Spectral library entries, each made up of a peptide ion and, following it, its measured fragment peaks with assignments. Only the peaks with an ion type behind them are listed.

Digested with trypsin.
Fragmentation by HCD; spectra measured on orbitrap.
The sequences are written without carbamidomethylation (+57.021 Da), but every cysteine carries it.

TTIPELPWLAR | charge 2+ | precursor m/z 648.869
175.106, 45 <a2>
185.092, 285 <b2-H2O>
199.110, 47 <internal-PE-CO>
203.103, 182 <b2>
227.103, 288 <internal-PE>
298.176, 255 <b3-H2O>
340.186, 134 <internal-IPE>
378.228, 53 <y6^2+>
491.276, 246 <y8^2+>
642.373, 419 <y5>
755.453, 218 <y6>
884.501, 117 <y7>
981.550, 999 <y8>
1094.635, 73 <y9>
ID confidence: 99%

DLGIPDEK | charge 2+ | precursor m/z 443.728
129.102, 54 <y1-H2O>
143.118, 93 <internal-LG-CO>
147.112, 55 <y1>
171.114, 31 <internal-LG>
201.123, 999 <a2>
213.087, 61 <internal-PD>
229.118, 183 <b2>
258.145, 124 <a3>
276.155, 186 <y2>
286.140, 214 <b3>
342.129, 119 <internal-PDE>
391.182, 40 <y3>
470.227, 52 <y4-H2O>
488.234, 748 <y4>
601.318, 28 <y5>
658.340, 420 <y6>
ID confidence: 99%

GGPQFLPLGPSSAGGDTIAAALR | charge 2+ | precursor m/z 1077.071
101.071, 30 <Imm-Q>
120.081, 32 <Imm-F>
155.081, 24 <internal-GP>
175.119, 52 <y1>
183.149, 36 <internal-LP-CO>
198.123, 21 <internal-PQ-CO>
211.143, 23 <internal-LP>
212.103, 20 <b3>
226.118, 273 <internal-PQ>
268.165, 13 <internal-PLG>
283.140, 60 <internal-GPQ>
288.203, 11 <y2>
340.161, 105 <b4>
342.214, 10 <y3-NH3>
359.240, 24 <y3>
373.189, 70 <internal-PQF>
430.211, 10 <internal-GPQF>
430.275, 22 <y4>
459.233, 97 <a5>
470.200, 105 <b5-NH3>
487.228, 218 <b5>
501.312, 33 <y5>
572.317, 130 <a6>
582.300, 41 <b6-H2O>
583.286, 129 <b6-NH3>
600.312, 189 <b6>
643.835, 20 <y14^2+>
672.346, 27 <y15^2+>
672.850, 39 <y15^2+ M+1>
697.362, 24 <b7>
715.444, 106 <y7>
777.416, 195 <y17^2+>
810.445, 29 <b8>
833.951, 33 <y18^2+>
867.459, 22 <b9>
887.497, 11 <y9>
944.514, 63 <y10>
1015.549, 46 <y11>
1189.609, 12 <y13>
1286.667, 173 <y14>
1343.689, 217 <y15>
1456.774, 45 <y16>
1535.831, 43 <y17-H2O>
1536.799, 48 <y17-NH3>
1553.826, 999 <y17>
1666.914, 93 <y18>
ID confidence: 99%

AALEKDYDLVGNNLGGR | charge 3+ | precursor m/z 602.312
115.087, 148 <a2>
129.102, 226 <internal-VG-CO>
136.076, 135 <Imm-Y>
143.081, 134 <b2>
143.118, 39 <internal-LG-CO>
157.097, 38 <internal-VG>
158.092, 52 <y1-NH3>
171.112, 113 <internal-LG>
172.072, 34 <internal-GN>
175.117, 86 <y1>
185.128, 44 <internal-AL>
201.123, 291 <internal-DL-CO>
228.132, 30 <internal-NL>
229.117, 47 <internal-DL>
240.133, 55 <internal-EK-H2O>
243.132, 32 <internal-LE>
256.165, 38 <b3>
258.145, 36 <internal-EK>
270.180, 33 <internal-LVG>
286.113, 33 <internal-GNN>
289.161, 344 <y3>
402.242, 177 <y4>
516.287, 112 <y5>
630.325, 153 <y6>
670.322, 215 <y7-NH3>
687.352, 999 <y7>
769.382, 37 <y8-NH3>
786.423, 176 <y8>
791.389, 52 <b7>
906.421, 327 <b8>
1019.492, 151 <b9>
ID confidence: 99%